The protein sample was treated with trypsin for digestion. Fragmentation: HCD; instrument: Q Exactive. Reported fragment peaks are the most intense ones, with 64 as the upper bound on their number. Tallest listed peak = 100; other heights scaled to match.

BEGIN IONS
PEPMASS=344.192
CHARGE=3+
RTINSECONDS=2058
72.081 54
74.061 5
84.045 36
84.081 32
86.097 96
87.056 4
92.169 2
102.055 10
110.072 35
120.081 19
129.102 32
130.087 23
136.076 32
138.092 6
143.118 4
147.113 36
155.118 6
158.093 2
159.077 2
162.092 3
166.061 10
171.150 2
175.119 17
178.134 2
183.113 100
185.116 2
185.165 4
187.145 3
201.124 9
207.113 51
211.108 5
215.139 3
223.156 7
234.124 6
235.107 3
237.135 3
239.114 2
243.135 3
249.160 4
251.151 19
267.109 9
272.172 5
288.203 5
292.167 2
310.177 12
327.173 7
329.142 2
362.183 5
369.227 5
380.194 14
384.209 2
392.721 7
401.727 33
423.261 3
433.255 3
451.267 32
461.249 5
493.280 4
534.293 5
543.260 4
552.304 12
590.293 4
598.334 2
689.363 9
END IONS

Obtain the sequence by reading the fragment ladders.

The precursor ion at m/z 344.192 carries charge 3+, so its neutral mass is 1029.554 Da.

The y ladder begins at 19.018 (water plus a proton) and is read from the C-terminus:
y1 147.113: +128.095 = K
y2 310.177: +163.064 = Y
y3 423.261: +113.084 = L/I
y4 552.304: +129.043 = E
y5 689.363: +137.059 = H
Going from the last y ion to the whole peptide (MH+): 341.20 = a gap, not read here

So far the sequence reads [341.20]HELYK, with masses in place of the unread parts. Each L may be isoleucine.

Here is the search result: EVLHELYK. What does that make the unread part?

The gap of 341.20 is EVL, calculated 341.195.
Total: 1029.549 Da calculated, 1029.554 Da from the precursor.

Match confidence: confident, 99%
Interpreted peaks: immonium L/I at 86.097, immonium V at 72.081, immonium E-H2O at 84.045, y1 at 147.113, immonium H at 110.072, y6++ at 401.727, y1-H2O at 129.102, immonium Y at 136.076, immonium K-NH3 at 84.081, y1-NH3 at 130.087, int LH at 251.151, int LHE at 380.194, y4 at 552.304, y2 at 310.177, a1 at 102.055, int HE at 267.109, y5 at 689.363, a2 at 201.124, int LH-CO at 223.156, y6-H2O++ at 392.721, y1++ at 74.061, y4-H2O at 534.293, b2-H2O at 211.108, int LHE-H2O at 362.183, b4-H2O at 461.249, int HELY at 543.260, b5-H2O at 590.293, int LHEL at 493.280, int EL-CO at 215.139, int EL at 243.135, y3 at 423.261, y2-H2O at 292.167, int HE-CO at 239.114